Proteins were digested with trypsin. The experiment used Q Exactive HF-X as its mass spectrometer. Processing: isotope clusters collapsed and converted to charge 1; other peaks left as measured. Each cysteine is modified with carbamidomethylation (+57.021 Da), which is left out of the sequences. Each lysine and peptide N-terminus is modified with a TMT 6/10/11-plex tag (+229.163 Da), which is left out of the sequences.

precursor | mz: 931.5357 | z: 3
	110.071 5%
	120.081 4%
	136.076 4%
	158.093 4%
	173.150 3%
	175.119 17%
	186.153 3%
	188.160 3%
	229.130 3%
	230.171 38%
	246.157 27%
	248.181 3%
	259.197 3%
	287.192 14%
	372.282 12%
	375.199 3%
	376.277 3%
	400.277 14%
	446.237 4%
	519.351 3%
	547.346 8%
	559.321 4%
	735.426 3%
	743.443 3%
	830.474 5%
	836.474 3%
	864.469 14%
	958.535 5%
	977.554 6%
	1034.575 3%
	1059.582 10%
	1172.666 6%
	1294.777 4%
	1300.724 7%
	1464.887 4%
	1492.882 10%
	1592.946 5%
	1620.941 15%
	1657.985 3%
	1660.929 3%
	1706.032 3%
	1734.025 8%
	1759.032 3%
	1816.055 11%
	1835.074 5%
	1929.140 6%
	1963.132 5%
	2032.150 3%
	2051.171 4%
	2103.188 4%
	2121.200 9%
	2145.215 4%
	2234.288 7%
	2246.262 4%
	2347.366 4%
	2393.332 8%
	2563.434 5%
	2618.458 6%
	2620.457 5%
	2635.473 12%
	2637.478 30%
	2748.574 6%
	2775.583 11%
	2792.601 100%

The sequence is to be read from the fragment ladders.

For the precursor at m/z 931.5357 in charge state 3+, the neutral mass is 2791.585 Da.

The y series is read from the C-terminus and starts from water plus a proton (19.018):
y1 175.119: +156.101 = R
y2 246.157: +71.038 = A
y3 375.199: +129.042 = E
y4 446.237: +71.038 = A
y5 559.321: +113.084 = L/I
y7 743.443: +184.122 = possibly A + L/I (order not shown)
y8 830.474: +87.031 = S
y9 958.535: +128.061 = Q
y10 1059.582: +101.047 = T
y11 1172.666: +113.084 = L/I
y12 1300.724: +128.058 = Q
y13 1657.985: +357.261 = K(+229.16)
y14 1759.032: +101.047 = T
y15 1816.055: +57.023 = G
y16 1929.140: +113.085 = L/I
y18 2145.215: +216.075 = possibly D + T, or E + S (order not shown)
y19 2246.262: +101.047 = T
y20 2393.332: +147.070 = F
Delta mass, final y ion to intact peptide (MH+): 399.26 = possibly A + V, or G + L/I, after taking off the terminal +229.16 (order not shown)

b ions read from the N-terminal end; the starting point is a proton (1.007):
b1 287.192: +286.185 = G with the terminal +229.16
b2 400.277: +113.085 = L/I
b3 547.346: +147.069 = F
b5 735.426: +188.080 = possibly G + M, or S + T (order not shown)
b6 864.469: +129.043 = E
b7 977.554: +113.085 = L/I
b8 1034.575: +57.021 = G
b10 1492.882: +458.307 = possibly K(+229.16) + T (order not shown)
b11 1620.941: +128.059 = Q
b12 1734.025: +113.084 = L/I
b13 1835.074: +101.049 = T
b14 1963.132: +128.058 = Q
b16 2121.200: +158.068 = possibly A + S, or G + T (order not shown)
b17 2234.288: +113.088 = L/I
b18 2347.366: +113.078 = L/I

From b 735.426, y 2145.215 and the neutral mass: 87.04 = S
From b 2121.200, y 743.443 and the neutral mass: 71.04 = A

Answer: the peptide is GIFTSEIGTKQITQSALLAEAR, with calculated mass 2791.585 Da. The ladders do not distinguish L from I.

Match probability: 0.99
Ion assignments:
| m/z | ion |
|---|---|
| 175.119 | y1 |
| 246.157 | y2 |
| 375.199 | y3 |
| 446.237 | y4 |
| 559.321 | y5 |
| 743.443 | y7 |
| 830.474 | y8 |
| 958.535 | y9 |
| 1059.582 | y10 |
| 1172.666 | y11 |
| 1300.724 | y12 |
| 1657.985 | y13 |
| 1759.032 | y14 |
| 1816.055 | y15 |
| 1929.140 | y16 |
| 2145.215 | y18 |
| 2246.262 | y19 |
| 2393.332 | y20 |
| 287.192 | b1 |
| 400.277 | b2 |
| 547.346 | b3 |
| 735.426 | b5 |
| 864.469 | b6 |
| 977.554 | b7 |
| 1034.575 | b8 |
| 1492.882 | b10 |
| 1620.941 | b11 |
| 1734.025 | b12 |
| 1835.074 | b13 |
| 1963.132 | b14 |
| 2121.200 | b16 |
| 2234.288 | b17 |
| 2347.366 | b18 |
| 158.093 | y1-NH3 |
| 229.130 | y2-NH3 |
| 2032.150 | b15-H2O |
| 2103.188 | b16-H2O |
| 259.197 | a1 |
| 372.282 | a2 |
| 519.351 | a3 |
| 836.474 | a6 |
| 1464.887 | a10 |
| 1592.946 | a11 |
| 1706.032 | a12 |
| 2792.601 | precursor |
| 120.081 | immonium F |
| 230.171 | intact tag |